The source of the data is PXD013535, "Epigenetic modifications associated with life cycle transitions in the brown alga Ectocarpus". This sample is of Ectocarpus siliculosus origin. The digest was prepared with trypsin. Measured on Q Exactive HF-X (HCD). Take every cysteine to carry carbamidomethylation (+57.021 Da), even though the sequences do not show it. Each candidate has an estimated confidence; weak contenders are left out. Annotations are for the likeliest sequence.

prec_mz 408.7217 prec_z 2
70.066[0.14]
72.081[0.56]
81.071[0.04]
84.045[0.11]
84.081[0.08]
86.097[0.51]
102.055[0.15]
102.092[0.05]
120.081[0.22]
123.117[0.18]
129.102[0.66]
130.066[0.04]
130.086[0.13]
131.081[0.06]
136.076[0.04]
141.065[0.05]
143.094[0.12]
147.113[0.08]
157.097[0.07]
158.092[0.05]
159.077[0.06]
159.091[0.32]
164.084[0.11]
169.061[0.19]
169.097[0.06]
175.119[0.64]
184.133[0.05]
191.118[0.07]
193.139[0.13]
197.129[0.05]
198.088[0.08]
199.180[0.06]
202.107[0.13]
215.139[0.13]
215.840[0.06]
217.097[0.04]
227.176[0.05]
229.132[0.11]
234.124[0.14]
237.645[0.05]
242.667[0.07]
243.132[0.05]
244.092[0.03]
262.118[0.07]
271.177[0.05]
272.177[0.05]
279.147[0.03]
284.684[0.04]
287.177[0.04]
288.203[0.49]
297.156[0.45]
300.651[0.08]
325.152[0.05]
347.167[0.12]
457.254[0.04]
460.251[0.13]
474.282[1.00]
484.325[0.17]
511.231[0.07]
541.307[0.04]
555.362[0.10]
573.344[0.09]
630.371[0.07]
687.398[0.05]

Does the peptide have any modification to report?
None.

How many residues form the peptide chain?
7 amino acid residues.

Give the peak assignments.
175.119 → y1+ +R
288.203 → y2+ +L
474.282 → y3+ +W
287.177 → y4++ +V
630.371 → y5+ +G
687.398 → y6+ +G
244.092 → b3+ +EGG
158.092 → y1-NH3+
271.177 → y2-NH3+
457.254 → y3-NH3+
169.061 → b2-H2O+
325.152 → b4-H2O+
511.231 → b5-H2O+
102.055 → a1+
159.077 → a2+
129.102 → int(GV-CO)
157.097 → int(GV)
72.081 → immonium V
84.045 → immonium E-H2O
86.097 → immonium L/I
159.091 → immonium W

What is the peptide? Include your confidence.
* EGGVWLR: 0.99